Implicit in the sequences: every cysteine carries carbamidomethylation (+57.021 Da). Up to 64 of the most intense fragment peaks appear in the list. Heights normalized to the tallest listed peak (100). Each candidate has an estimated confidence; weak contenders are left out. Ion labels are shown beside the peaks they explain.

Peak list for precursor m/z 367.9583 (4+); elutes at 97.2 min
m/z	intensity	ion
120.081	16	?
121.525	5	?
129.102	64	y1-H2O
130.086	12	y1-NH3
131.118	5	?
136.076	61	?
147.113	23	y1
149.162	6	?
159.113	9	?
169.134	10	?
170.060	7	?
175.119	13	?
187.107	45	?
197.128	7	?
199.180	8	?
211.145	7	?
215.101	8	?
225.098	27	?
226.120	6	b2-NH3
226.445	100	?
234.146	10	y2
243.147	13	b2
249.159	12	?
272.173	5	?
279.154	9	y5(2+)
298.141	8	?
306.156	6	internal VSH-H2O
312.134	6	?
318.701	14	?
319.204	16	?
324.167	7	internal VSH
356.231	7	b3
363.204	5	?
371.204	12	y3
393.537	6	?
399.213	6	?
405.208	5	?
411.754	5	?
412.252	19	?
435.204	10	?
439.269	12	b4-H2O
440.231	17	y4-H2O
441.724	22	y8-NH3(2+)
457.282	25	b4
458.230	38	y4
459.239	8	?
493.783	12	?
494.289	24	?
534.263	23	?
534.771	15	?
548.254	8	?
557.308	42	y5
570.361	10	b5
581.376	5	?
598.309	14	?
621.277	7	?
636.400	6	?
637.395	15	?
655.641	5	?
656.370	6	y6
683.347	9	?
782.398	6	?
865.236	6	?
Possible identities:
  NKITLQDVVSHSK (99%)
Error: -0.3 ppm
Explained intensity: 36%
Bond coverage: 10 of 12
Measured neutral mass: 1467.804 Da
Residues the ladder does not order: N1-K2, Q6-D7

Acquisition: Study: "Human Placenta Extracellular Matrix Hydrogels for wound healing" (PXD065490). In terms of species, the sample is from Homo sapiens. The sample: material: decellularized placental extracellular matrix. Proteins were cut into peptides with trypsin. Source instrument: Orbitrap Exploris 480.